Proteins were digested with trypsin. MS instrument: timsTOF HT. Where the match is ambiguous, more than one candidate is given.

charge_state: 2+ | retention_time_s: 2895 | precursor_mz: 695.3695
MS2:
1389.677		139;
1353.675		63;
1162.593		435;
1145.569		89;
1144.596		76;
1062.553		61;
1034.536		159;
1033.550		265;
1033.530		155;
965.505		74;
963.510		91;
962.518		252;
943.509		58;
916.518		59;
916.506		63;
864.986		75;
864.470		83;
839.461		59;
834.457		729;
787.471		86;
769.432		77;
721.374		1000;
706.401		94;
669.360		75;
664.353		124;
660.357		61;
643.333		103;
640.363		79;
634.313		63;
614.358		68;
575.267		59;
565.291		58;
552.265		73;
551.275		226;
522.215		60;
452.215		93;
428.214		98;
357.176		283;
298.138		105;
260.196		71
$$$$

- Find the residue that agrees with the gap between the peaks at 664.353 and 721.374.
  Gap: 57.021 | Match: glycine (G) | Residue mass: 57.021

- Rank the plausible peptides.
  NLEAQLGIC[+57.0215]MLK, confident

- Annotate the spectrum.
  y2 (260.196), b3 (357.176), b4 (428.214), y4 (551.275), y5 (664.353), b6 (669.360), y6 (721.374), y7 (834.457), b8 (839.461), y8 (962.518), y9 (1033.550), y10-H2O (1144.596), y10-NH3 (1145.569), y10 (1162.593)